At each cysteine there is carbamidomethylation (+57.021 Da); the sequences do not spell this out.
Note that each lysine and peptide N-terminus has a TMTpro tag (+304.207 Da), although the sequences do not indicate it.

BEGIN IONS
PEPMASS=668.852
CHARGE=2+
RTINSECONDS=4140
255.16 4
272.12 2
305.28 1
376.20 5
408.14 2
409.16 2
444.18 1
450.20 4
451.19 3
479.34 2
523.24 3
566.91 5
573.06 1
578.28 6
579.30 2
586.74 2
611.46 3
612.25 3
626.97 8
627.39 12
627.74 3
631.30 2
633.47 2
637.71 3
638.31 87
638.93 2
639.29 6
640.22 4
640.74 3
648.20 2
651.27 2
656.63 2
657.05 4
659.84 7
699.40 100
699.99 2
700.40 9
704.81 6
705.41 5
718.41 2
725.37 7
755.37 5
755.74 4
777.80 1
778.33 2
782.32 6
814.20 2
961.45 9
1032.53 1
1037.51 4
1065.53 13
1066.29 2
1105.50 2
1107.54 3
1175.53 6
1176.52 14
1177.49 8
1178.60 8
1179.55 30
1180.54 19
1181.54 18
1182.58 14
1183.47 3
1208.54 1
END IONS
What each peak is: y2 +PR at 272.12, y5 +GPW at 612.25, y6 +S at 699.40, y8 +FD at 961.45, b1 +A at 376.20, b2 +F at 523.24, b3 +D at 638.31, b4 +S at 725.37, b5 +G at 782.32, b7 +PW at 1065.53, y2-NH3 at 255.16, a7 at 1037.51, parent-H2O^2 at 659.84
Best candidate: AFDSGPWPR
Est. probability: 0.99
Mods: only the fixed ones
Molecular formula: C56[13C]7H90N14[15N]2O16
Theoretical neutral mass: 1335.6896 Da
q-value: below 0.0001
Taxon: Streptomyces formicae

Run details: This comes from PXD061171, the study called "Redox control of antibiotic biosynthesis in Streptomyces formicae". Organism(s): Streptomyces formicae. The sample: material: whole-cell biomass; medium: SFM agar; time: 5 days growth. Digestion protease: trypsin. Fragmentation by CID; spectra measured on Orbitrap Eclipse. Fragment masses are of low resolution, good to about 0.5 m/z.